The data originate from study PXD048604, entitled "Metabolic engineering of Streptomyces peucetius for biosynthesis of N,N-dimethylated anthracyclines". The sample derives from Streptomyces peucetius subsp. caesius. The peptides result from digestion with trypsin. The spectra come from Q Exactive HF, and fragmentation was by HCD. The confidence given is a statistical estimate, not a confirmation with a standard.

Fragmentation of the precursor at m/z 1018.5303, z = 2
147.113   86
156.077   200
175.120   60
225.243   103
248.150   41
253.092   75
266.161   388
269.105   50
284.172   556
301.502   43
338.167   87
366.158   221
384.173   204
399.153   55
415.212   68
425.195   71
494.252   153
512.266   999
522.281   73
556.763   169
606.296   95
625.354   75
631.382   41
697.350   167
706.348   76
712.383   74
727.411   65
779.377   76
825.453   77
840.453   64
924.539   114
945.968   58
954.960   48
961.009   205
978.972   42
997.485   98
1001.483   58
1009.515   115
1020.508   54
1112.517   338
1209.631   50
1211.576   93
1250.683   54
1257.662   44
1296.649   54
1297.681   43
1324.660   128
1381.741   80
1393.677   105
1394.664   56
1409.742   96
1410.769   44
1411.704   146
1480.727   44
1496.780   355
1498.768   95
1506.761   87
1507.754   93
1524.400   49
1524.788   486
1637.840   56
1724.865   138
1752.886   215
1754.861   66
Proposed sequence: DHLRQEFADVLSLPMHK - 99%
Precursor error: +7.4 ppm
Explained intensity: 74%
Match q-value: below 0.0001
Observed mass: 2035.046 Da
Order not fixed by the main ion series: L3-R4, Q5-E6, F7-A8
Fragment ions: 147.11 [y1] | 284.17 [y2] | 415.21 [y3] | 512.27 [y4] | 625.35 [y5] | 712.38 [y6] | 825.45 [y7] | 924.54 [y8] | 1257.66 [y11] | 961.01 [y16++] | 253.09 [b2] | 522.28 [b4] | 779.38 [b6] | 997.49 [b8] | 1112.52 [b9] | 556.76 [b9++] | 1211.58 [b10] | 606.30 [b10++] | 1324.66 [b11] | 1411.70 [b12] | 706.35 [b12++] | 1524.79 [b13] | 1752.89 [b15] | 266.16 [y2-H2O] | 494.25 [y4-H2O] | 1496.78 [y13-H2O] | 1393.68 [b12-H2O] | 1394.66 [b12-NH3] | 697.35 [b12-H2O++] | 1506.76 [b13-H2O] | 1507.75 [b13-NH3] | 1009.52 [precursor-H2O++] | 269.11 [MH internal] | 366.16 [PMH internal]